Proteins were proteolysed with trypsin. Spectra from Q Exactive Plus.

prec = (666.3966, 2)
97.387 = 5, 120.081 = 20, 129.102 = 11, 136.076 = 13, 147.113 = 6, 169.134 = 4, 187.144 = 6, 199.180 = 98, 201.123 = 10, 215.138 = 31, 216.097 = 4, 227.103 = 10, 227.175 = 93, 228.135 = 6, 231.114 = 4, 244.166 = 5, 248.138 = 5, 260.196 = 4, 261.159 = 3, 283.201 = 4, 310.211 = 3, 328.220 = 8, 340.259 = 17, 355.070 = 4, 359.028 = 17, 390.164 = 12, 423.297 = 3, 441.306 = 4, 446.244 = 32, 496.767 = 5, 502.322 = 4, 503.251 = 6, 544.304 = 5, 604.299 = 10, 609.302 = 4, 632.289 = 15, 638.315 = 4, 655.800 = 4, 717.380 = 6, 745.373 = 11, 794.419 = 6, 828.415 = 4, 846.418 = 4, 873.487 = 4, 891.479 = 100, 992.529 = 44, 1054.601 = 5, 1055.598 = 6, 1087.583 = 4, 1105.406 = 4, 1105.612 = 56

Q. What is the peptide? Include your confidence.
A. LLLTPEYLELK - confident

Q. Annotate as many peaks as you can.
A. 129.102 = y1-H2O; 136.076 = immonium Y; 147.113 = y1; 187.144 = internal LT-CO; 199.180 = a2; 215.138 = internal LT; 227.103 = internal PE; 227.175 = b2; 260.196 = y2; 310.211 = internal LLT-H2O; 328.220 = internal LLT; 340.259 = b3; 390.164 = internal PEY; 423.297 = b4-H2O; 441.306 = b4; 446.244 = y7 2+; 496.767 = y8 2+; 502.322 = y4; 503.251 = internal PEYL; 544.304 = y9-H2O 2+; 632.289 = internal PEYLE; 745.373 = internal PEYLEL; 891.479 = y7; 992.529 = y8; 1105.612 = y9

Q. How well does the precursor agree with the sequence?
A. m/z calculated: 666.3947. Resulting error: +2.9 ppm.

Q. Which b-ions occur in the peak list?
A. b2, b3 and b4.

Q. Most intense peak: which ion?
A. The signal at m/z 891.479 is annotated y7: the last 7 residues (PEYLELK), charge 1+.

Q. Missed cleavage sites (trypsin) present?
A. Missed cleavages: none.